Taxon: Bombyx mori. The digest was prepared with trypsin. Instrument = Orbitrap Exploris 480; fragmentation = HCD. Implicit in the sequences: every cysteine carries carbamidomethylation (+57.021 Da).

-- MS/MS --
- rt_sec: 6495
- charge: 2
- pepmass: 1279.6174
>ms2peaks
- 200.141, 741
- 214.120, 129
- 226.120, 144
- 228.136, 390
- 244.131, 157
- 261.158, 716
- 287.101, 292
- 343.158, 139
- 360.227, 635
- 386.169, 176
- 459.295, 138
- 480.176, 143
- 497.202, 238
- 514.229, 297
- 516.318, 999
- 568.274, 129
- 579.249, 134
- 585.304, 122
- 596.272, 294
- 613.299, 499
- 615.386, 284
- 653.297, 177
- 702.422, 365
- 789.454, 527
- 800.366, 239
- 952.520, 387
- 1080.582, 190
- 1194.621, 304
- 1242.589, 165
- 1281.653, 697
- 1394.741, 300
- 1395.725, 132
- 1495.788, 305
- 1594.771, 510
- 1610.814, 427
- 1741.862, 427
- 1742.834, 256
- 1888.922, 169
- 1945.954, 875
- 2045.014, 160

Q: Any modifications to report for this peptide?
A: No, nothing to report.

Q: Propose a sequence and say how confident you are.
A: {"NIDGNVGFMDTLSNQYSSVGVVNK": "99%"}

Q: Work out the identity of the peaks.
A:
y2	261.158
y3	360.227
y4	459.295
y5	516.318
y6	615.386
y7	702.422
y8	789.454
y9	952.520
y10	1080.582
y11	1194.621
y12	1281.653
y13	1394.741
y14	1495.788
y15	1610.814
y16	1741.862
y17	1888.922
y18	1945.954
y19	2045.014
b2	228.136
b5	514.229
b6	613.299
y2-NH3	244.131
b5-NH3	497.202
b6-NH3	596.272
b7-NH3	653.297
b8-NH3	800.366
a2	200.141
a6	585.304
int(NV)	214.120
int(DGN)	287.101
int(DGNV)	386.169